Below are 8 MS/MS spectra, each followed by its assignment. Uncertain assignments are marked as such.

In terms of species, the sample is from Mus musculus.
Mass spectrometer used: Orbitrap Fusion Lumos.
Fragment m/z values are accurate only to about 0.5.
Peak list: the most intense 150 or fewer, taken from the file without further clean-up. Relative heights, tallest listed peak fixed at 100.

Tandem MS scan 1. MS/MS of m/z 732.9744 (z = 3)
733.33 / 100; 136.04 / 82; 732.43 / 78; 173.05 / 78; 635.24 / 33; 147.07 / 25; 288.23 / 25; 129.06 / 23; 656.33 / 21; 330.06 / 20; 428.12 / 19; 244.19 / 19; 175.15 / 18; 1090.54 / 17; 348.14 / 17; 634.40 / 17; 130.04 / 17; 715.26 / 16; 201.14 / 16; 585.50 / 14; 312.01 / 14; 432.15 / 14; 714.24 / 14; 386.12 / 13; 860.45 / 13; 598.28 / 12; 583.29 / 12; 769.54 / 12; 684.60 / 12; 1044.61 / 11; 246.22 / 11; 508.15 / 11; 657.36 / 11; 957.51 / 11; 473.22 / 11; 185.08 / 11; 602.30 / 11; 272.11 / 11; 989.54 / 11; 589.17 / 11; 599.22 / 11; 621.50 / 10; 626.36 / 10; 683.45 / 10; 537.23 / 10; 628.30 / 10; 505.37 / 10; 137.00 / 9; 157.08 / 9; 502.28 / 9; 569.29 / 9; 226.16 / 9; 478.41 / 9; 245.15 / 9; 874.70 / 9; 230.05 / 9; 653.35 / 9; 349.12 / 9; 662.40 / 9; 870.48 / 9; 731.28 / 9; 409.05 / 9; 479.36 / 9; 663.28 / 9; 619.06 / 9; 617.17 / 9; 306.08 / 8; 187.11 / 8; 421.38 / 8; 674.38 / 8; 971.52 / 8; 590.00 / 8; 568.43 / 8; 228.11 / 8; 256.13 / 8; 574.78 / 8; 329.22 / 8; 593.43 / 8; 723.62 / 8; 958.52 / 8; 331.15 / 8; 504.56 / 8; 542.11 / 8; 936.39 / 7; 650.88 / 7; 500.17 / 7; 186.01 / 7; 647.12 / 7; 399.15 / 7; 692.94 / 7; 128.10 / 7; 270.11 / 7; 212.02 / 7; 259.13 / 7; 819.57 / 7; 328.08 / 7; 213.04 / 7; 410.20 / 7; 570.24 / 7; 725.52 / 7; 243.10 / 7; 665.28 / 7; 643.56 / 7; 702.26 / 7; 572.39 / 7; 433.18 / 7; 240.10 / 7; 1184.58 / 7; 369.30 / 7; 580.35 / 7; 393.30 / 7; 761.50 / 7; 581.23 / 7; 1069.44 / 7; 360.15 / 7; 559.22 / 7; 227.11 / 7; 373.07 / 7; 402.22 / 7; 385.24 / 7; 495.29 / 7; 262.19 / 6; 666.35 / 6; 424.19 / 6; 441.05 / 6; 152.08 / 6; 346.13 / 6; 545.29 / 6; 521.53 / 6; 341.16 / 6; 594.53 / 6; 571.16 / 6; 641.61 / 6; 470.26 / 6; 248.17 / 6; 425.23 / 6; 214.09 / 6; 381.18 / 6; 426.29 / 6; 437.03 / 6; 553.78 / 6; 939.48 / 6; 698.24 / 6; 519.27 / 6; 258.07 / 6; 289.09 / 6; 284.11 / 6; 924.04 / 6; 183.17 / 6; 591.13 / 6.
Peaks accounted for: 147.07 y1, 246.22 y2, 432.15 y4, 569.29 y5, 656.33 y6, 385.24 y7++, 870.48 y8, 957.51 y9, 725.52 y13++, 819.57 y15++, 201.14 b2, 329.22 b3, 386.12 b4, 473.22 b5, 129.06 y1-H2O, 228.11 y2-H2O, 939.48 y9-H2O, 1184.58 y12-H3PO4, 183.17 b2-H2O, 173.05 a2, 657.36 y6 M+1, 958.52 y9 M+1
Top hit: SIQGSSTSS[Phospho]S[Phospho]ASSTLSHGEVK (confidence 15%) / SIQGSSTS[Phospho]SS[Phospho]ASSTLSHGEVK (confidence 10%) / SIQGSSTS[Phospho]S[Phospho]SASSTLSHGEVK (confidence 10%) / SIQGSSTSS[Phospho]SAS[Phospho]STLSHGEVK (confidence 5%)

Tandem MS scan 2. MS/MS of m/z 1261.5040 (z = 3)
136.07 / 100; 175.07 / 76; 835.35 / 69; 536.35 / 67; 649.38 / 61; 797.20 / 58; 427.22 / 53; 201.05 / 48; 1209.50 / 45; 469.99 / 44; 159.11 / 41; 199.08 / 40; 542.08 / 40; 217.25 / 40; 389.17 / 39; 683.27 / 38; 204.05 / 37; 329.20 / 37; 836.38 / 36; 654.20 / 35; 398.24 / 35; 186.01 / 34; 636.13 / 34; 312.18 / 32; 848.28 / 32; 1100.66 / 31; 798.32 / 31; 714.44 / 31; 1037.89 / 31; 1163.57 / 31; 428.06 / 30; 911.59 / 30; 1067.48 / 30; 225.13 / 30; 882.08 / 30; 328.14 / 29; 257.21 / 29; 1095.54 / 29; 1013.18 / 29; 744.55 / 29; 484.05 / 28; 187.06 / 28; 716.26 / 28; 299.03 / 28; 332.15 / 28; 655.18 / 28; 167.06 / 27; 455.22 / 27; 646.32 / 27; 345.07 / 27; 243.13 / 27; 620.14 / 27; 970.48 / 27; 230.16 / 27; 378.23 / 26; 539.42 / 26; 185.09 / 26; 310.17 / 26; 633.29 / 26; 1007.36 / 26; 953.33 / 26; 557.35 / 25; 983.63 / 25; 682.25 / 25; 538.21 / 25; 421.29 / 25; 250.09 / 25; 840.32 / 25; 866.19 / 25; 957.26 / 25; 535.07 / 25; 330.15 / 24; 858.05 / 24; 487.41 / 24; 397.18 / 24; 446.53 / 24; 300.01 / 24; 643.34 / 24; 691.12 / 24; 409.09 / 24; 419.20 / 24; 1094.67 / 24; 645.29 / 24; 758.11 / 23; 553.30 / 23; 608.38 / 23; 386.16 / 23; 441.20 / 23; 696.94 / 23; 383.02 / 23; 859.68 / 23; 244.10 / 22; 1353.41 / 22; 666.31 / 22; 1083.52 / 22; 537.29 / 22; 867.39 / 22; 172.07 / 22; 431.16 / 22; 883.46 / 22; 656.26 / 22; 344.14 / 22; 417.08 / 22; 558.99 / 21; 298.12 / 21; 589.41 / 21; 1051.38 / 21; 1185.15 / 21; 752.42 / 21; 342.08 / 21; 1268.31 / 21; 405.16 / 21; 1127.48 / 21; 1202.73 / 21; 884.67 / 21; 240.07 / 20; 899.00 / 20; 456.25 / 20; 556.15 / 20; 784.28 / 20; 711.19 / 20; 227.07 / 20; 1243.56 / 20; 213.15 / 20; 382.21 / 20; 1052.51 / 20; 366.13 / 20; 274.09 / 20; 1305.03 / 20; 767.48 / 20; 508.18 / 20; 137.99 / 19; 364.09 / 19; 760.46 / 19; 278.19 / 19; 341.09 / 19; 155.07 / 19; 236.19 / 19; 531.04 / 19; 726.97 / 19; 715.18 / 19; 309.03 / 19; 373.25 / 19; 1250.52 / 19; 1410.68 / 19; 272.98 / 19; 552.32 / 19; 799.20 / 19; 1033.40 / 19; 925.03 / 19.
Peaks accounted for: nothing assigned
Top hit: no reliable match

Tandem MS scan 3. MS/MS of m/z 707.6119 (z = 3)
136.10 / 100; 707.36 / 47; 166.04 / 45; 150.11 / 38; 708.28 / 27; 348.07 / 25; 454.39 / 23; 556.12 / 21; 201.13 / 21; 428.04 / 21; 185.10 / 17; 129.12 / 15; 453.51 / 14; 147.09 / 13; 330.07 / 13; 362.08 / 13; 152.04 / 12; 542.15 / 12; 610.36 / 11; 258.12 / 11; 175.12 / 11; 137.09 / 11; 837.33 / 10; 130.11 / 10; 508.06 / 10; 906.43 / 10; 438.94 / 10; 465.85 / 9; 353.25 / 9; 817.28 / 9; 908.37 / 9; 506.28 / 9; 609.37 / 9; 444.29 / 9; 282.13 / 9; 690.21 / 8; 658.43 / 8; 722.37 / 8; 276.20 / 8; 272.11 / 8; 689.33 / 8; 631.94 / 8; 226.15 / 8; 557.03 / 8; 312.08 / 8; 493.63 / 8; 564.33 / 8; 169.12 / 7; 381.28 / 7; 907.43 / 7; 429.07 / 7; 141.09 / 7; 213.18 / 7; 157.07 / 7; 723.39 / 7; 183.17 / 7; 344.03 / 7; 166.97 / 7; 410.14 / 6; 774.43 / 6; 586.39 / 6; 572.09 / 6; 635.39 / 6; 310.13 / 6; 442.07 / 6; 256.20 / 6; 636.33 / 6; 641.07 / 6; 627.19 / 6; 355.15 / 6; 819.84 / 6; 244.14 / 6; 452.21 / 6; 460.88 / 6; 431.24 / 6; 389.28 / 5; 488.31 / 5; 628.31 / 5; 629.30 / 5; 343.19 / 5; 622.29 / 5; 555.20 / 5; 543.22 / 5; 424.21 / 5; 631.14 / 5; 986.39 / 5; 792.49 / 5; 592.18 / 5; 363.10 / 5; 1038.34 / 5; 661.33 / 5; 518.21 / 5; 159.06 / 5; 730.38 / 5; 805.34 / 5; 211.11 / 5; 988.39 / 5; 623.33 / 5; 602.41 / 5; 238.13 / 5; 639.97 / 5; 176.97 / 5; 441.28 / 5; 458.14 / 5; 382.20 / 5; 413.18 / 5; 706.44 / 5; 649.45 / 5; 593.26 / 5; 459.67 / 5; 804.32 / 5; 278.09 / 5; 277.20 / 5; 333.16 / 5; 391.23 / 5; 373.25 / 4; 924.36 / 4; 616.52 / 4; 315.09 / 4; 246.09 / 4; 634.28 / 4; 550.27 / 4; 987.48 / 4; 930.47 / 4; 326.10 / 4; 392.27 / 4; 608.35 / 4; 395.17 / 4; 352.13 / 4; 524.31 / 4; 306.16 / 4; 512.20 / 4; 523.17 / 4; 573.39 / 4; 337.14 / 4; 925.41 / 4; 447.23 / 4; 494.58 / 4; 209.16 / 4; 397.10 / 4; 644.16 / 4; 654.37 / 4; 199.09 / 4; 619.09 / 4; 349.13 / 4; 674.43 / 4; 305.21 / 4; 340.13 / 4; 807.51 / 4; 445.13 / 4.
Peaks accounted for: nothing assigned
Top hit: unidentified

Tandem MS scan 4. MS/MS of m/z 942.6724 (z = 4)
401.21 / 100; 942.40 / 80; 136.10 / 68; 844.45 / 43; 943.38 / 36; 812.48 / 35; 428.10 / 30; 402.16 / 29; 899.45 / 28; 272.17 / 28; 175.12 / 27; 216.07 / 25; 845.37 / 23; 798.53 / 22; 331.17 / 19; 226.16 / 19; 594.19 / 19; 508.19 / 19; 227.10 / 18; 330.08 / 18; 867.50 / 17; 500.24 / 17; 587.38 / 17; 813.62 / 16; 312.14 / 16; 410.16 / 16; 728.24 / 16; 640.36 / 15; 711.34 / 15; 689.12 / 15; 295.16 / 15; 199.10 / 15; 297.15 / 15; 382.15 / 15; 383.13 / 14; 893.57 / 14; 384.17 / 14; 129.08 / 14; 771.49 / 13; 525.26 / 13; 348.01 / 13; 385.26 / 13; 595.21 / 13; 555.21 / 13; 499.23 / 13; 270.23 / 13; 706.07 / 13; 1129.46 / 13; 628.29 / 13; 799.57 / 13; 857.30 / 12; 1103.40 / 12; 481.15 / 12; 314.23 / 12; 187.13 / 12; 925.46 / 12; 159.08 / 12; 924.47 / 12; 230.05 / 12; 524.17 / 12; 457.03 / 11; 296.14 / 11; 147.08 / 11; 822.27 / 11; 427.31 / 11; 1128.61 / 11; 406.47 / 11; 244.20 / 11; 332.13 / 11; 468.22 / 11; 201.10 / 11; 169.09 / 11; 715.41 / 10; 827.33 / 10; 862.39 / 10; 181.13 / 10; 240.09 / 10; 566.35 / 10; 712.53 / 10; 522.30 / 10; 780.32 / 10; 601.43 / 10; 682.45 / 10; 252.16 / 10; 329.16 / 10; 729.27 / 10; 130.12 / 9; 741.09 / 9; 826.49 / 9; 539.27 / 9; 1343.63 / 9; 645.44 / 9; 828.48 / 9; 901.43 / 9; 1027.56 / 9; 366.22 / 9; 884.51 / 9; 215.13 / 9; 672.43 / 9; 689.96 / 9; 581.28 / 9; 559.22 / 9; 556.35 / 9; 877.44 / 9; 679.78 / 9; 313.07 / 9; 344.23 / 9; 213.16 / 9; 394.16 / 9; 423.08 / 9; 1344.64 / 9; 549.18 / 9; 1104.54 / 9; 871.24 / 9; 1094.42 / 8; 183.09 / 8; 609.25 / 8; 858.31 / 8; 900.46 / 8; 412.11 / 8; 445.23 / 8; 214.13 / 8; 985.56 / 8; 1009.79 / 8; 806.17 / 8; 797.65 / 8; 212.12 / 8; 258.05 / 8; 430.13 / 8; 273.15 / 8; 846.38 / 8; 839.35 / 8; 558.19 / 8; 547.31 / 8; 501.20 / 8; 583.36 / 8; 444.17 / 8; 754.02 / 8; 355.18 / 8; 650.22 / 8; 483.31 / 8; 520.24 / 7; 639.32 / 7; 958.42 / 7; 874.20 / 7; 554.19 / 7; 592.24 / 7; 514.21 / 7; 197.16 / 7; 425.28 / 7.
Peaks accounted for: nothing assigned
Top hit: unidentified

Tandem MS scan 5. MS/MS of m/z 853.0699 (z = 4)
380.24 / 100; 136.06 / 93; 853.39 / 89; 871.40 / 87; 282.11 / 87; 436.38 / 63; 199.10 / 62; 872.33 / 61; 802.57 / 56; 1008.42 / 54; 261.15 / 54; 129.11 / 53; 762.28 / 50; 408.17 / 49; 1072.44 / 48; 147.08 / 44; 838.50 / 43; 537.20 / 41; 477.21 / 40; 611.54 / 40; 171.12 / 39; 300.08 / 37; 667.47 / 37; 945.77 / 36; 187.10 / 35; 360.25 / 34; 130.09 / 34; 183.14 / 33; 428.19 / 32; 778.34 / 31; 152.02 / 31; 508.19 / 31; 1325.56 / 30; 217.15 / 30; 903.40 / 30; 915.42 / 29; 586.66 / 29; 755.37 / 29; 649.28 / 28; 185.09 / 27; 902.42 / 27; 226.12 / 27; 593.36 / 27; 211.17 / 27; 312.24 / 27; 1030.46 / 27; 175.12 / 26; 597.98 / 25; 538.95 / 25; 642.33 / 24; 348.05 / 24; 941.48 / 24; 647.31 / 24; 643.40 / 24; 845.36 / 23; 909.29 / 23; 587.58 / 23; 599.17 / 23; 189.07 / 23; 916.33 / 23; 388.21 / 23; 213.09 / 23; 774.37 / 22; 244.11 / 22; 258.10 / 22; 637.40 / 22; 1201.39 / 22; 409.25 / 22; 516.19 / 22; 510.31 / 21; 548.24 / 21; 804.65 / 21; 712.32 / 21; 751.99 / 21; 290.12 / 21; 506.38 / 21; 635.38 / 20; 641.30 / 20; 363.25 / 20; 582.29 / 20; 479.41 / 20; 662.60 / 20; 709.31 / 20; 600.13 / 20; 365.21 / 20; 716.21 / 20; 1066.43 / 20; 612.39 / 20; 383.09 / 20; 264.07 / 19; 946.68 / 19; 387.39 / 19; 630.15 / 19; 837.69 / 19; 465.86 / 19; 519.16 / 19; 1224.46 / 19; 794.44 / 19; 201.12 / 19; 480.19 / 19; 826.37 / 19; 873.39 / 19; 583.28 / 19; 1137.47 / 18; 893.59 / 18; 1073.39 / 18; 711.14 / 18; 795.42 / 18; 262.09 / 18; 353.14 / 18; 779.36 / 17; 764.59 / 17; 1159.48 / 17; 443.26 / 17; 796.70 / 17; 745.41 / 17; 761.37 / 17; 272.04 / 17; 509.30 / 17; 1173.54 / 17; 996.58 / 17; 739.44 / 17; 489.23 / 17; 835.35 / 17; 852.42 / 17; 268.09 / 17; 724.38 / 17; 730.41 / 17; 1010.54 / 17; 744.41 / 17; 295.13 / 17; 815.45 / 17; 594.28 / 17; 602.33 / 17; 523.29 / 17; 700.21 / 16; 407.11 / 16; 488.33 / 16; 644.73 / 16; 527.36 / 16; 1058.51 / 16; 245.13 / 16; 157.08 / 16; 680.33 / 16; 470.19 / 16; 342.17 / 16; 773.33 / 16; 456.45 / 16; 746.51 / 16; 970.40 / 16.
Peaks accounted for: 147.08 y1, 261.15 y2, 477.21 y4, 649.28 y6, 778.34 y7, 915.42 y8, 1030.46 y9, 1159.48 y10, 902.42 y16++, 945.77 y17++, 996.58 y18++, 199.10 b2, 300.08 b3, 510.31 b5, 641.30 b6, 712.32 b7, 826.37 b8, 941.48 b9, 129.11 y1-H2O, 244.11 y2-NH3, 282.11 b3-H2O, 171.12 a2, 779.36 y7 M+1
Top hit: TPTPLMANDS[Phospho]T[Phospho]ETSEAGEEEEDHEGDSENK (confidence 40%) / TPTPLMANDS[Phospho]TET[Phospho]SEAGEEEEDHEGDSENK (confidence 20%) / TPTPLMANDST[Phospho]ET[Phospho]SEAGEEEEDHEGDSENK (confidence 15%) / TPTPLMANDS[Phospho]TETS[Phospho]EAGEEEEDHEGDSENK (confidence 5%)

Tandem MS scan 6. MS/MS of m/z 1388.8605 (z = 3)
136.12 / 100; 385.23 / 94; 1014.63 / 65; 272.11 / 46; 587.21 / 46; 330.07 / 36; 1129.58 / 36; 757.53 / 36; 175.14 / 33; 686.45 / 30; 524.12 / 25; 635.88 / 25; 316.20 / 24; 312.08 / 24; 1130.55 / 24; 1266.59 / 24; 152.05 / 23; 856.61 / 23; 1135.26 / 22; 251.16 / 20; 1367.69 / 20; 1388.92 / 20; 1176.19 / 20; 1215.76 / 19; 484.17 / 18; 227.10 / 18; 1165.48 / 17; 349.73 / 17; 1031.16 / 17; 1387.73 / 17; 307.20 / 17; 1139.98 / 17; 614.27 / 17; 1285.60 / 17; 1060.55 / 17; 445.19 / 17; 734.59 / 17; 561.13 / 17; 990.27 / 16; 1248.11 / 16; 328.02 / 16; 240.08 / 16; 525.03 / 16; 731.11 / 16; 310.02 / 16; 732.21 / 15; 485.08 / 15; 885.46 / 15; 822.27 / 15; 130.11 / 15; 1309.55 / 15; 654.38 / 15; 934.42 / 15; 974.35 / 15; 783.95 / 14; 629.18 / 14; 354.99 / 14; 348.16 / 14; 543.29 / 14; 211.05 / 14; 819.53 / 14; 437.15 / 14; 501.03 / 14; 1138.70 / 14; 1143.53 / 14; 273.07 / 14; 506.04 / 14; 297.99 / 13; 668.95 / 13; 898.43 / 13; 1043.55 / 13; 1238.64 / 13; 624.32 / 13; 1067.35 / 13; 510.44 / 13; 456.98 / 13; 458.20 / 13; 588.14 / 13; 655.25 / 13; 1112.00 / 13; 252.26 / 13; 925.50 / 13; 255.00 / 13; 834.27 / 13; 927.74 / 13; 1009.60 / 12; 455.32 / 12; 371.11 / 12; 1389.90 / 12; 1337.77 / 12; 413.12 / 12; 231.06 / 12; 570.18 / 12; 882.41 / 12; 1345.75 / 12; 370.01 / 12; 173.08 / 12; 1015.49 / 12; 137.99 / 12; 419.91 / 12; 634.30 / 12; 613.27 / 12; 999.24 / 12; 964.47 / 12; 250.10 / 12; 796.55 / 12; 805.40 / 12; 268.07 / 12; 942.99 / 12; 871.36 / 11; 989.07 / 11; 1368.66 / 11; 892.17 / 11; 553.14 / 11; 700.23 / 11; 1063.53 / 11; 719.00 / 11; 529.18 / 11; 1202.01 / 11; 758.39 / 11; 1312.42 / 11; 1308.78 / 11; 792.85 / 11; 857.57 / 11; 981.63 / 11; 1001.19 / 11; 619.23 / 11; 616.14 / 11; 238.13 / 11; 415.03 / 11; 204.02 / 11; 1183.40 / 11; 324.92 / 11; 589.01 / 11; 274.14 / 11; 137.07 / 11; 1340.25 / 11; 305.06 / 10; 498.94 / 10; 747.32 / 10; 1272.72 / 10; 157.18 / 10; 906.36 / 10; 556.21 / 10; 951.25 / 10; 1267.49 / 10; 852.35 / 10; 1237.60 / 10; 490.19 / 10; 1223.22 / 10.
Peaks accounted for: nothing assigned
Top hit: unassigned

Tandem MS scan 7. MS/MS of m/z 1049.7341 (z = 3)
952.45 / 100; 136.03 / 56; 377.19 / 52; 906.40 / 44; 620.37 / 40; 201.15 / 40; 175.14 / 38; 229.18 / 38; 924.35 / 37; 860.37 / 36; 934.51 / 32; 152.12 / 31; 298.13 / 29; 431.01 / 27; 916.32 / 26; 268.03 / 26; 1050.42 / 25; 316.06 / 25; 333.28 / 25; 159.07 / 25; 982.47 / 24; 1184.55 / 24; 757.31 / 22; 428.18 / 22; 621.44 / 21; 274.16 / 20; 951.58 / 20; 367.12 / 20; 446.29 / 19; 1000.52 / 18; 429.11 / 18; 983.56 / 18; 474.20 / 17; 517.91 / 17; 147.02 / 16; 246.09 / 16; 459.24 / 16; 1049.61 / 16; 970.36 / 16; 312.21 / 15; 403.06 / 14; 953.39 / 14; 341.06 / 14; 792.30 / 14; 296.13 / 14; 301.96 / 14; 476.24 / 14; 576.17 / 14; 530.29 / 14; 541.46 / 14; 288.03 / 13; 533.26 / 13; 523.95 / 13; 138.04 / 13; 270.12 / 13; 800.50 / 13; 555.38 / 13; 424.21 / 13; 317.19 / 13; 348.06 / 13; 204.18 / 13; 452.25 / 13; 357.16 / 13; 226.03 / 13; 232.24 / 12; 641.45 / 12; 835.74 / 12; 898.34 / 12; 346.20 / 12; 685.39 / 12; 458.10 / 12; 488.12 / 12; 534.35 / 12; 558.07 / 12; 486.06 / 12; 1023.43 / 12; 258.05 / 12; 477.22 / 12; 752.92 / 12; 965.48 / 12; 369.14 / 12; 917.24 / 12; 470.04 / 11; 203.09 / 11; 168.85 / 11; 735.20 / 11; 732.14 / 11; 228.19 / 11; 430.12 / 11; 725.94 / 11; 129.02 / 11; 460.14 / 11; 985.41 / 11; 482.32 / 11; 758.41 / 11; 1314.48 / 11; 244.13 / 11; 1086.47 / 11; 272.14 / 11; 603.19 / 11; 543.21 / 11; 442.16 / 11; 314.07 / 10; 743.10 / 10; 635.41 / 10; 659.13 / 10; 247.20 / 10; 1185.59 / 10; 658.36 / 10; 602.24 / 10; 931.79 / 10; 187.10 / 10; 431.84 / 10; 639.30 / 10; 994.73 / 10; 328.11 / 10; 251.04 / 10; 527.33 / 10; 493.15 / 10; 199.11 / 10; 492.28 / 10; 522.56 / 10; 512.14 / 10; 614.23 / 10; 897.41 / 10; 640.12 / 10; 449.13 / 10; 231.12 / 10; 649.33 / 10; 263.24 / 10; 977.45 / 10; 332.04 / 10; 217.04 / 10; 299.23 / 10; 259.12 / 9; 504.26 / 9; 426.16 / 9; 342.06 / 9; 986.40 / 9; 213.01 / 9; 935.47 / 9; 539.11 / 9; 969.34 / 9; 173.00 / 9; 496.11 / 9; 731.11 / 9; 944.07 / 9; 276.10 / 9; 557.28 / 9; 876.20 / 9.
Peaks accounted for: nothing assigned
Top hit: none found

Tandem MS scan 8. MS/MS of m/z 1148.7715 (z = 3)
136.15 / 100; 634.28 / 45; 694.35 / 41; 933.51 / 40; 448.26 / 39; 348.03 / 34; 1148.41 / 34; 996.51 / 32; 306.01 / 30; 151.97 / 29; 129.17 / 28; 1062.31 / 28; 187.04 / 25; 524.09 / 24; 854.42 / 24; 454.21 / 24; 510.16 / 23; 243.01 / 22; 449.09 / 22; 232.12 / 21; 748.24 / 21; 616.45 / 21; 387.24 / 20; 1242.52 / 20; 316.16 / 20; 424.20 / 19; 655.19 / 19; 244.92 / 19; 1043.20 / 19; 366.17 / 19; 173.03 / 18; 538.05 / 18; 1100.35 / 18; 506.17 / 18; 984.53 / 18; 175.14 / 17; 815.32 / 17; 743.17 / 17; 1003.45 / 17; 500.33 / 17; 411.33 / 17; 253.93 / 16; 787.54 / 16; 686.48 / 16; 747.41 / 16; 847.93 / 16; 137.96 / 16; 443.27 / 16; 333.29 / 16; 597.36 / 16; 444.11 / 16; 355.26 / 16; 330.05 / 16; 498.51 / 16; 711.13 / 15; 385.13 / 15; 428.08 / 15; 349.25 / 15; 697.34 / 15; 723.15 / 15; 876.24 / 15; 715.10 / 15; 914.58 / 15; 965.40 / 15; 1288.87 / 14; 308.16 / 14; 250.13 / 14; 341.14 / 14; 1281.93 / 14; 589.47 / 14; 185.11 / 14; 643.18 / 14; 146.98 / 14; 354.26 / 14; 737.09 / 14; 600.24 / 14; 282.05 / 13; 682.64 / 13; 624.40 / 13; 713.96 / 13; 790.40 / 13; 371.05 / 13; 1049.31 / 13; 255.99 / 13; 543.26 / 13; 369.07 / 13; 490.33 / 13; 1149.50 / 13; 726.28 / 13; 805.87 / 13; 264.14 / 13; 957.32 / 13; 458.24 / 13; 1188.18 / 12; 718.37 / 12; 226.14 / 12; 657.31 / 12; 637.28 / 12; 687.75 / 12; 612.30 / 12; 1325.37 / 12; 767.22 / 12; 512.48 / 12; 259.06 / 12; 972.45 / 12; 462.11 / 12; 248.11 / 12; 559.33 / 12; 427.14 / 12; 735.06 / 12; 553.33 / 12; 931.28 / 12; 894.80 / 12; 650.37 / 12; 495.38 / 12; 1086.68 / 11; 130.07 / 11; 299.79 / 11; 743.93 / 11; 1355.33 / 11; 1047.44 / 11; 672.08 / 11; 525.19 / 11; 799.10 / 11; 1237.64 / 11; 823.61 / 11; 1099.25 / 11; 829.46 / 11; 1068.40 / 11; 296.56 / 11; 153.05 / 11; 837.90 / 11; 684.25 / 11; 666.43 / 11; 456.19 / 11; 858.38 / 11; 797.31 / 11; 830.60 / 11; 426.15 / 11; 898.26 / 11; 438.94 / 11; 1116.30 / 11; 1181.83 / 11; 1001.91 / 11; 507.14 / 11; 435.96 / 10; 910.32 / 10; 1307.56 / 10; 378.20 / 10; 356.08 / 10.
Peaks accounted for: nothing assigned
Top hit: none found